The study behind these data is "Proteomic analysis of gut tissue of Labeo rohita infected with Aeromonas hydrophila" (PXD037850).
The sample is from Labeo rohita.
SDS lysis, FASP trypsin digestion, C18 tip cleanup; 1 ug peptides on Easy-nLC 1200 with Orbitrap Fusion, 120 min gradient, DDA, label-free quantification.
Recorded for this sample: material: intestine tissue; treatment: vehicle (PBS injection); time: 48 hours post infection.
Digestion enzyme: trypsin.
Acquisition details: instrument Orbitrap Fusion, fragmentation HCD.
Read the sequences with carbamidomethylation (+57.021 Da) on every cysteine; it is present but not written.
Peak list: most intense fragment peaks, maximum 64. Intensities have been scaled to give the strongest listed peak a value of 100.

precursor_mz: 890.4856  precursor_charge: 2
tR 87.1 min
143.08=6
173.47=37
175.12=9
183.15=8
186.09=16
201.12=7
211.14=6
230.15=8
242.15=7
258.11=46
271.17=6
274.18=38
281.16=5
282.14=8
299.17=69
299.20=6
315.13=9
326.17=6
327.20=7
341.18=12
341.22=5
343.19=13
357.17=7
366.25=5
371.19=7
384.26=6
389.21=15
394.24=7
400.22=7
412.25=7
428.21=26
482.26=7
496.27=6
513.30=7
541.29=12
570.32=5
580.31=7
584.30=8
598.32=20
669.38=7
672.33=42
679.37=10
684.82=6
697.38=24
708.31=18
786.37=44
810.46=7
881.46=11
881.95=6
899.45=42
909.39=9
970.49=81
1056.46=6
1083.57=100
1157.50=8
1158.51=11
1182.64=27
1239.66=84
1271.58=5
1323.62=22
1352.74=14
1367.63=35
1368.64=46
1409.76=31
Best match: AADIGLGVIALNPADDVR - 0.99
Theoretical neutral mass: 1778.9527 Da | Precursor mass error: +2.2 ppm | Intensity explained: 70% | Cleavages seen: 14 of 17 | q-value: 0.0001 | Observed mass: 1778.957 Da
Fragment matches: 143.08 b2, 175.12 y1, 258.11 b3, 274.18 y2, 299.17 internal ALN, 327.20 internal GLGV, 341.22 internal IGLG, 343.19 a4, 357.17 internal ADIG, 371.19 b4, 389.21 y3, 400.22 a5, 412.25 internal IALN, 428.21 b5, 513.30 a6, 541.29 b6, 570.32 a7, 580.31 b7-H2O, 598.32 b7, 669.38 a8, 672.33 y6, 679.37 b8-H2O, 697.38 b8, 786.37 y7, 810.46 b9, 881.46 p-H2O++, 899.45 y8, 970.49 y9, 1083.57 y10, 1182.64 y11, 1239.66 y12, 1352.74 y13, 1409.76 y14